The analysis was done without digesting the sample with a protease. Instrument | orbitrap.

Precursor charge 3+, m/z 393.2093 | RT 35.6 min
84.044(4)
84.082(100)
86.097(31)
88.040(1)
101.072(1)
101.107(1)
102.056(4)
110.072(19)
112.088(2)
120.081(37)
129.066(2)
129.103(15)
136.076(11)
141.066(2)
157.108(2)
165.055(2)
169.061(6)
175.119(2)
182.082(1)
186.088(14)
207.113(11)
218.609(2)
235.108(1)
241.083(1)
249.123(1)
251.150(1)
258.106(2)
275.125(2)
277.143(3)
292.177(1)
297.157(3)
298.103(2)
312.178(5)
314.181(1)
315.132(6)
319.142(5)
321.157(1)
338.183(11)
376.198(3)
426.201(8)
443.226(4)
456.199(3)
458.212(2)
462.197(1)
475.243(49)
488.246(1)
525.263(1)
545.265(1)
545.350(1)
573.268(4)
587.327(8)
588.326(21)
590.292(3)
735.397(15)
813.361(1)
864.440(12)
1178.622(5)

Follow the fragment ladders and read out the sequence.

The precursor ion (m/z 393.2093, charge 3+) has a neutral mass of 1176.606 Da.

y series, C-terminal residue first, counted from water plus a proton (19.018):
y1 182.082: +163.064 = Y
y2 338.183: +156.101 = R
y3 475.243: +137.060 = H
y4 588.326: +113.083 = L/I
y5 735.397: +147.071 = F
y6 864.440: +129.043 = E
Final y -> MH+: 313.17 = an unread stretch

With a proton (1.007) as the starting point, the b ladder from the N-terminus reads:
b? 314.181: +313.174 = an unread stretch
b? 443.226: +129.045 = E
b? 590.292: +147.066 = F

Partial sequence: (313.174 Da)EFLHRY. Read L as L or I.

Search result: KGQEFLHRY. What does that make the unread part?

- KGQ: calculated 313.175, observed 313.174
The whole peptide comes to 1176.604 Da, against 1176.606 measured.

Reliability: very high
Peak identities: 84.044 = imm. E-H2O | 84.082 = imm. K-NH3 | 86.097 = imm. L/I | 101.072 = imm. Q | 101.107 = a1 | 102.056 = imm. E | 110.072 = imm. H | 112.088 = imm. R-NH3 | 120.081 = imm. F | 136.076 = imm. Y | 182.082 = y1 | 186.088 = GQ internal | 251.150 = LH internal | 297.157 = b3-NH3 | 314.181 = b3 | 315.132 = GQE internal | 321.157 = y2-NH3 | 338.183 = y2 | 426.201 = b4-NH3 | 443.226 = b4 | 458.212 = y3-NH3 | 462.197 = GQEF internal | 475.243 = y3 | 525.263 = y8++ | 573.268 = b5-NH3 | 588.326 = y4 | 590.292 = b5 | 735.397 = y5 | 864.440 = y6